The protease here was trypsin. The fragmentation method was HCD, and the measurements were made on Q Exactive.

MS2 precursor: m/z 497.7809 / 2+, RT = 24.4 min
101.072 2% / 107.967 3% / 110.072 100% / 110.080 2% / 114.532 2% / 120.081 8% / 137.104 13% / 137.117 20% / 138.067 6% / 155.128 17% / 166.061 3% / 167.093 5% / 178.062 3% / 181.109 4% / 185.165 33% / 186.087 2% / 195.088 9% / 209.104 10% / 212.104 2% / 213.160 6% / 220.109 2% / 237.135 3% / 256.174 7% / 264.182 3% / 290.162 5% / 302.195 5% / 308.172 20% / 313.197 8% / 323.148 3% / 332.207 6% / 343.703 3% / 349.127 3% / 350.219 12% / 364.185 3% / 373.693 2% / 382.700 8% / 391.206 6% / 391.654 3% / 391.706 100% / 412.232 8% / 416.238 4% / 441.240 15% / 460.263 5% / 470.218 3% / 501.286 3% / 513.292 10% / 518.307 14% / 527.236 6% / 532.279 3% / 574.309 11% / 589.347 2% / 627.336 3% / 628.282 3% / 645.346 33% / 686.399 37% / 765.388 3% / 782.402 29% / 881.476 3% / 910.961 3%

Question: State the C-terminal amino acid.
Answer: Lysine (K)

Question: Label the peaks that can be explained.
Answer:
- y1+ +K[Label:13C(6)15N(2)], 155.128
- y2+ +T, 256.174
- y3+ +G, 313.197
- y4+ +F, 460.263
- y5+ +N, 574.309
- y6+ +A, 645.346
- y7+ +H, 782.402
- y7++, 391.706
- y8+ +V, 881.476
- y8++, 441.240
- b2+ +LV, 213.160
- b3+ +H, 350.219
- y1-H2O+, 137.117
- y6-H2O+, 627.336
- y7-NH3+, 765.388
- y7-H2O++, 382.700
- b3-H2O+, 332.207
- a2+, 185.165
- HA-CO internal, 181.109
- AN internal, 186.087
- HA internal, 209.104
- VH internal, 237.135
- VHA internal, 308.172
- HAN internal, 323.148
- HANF internal, 470.218
- imm H, 110.072
- imm F, 120.081

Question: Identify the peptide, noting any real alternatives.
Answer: LVHANFGTK[Label:13C(6)15N(2)]
Estimated confidence: secure, 99%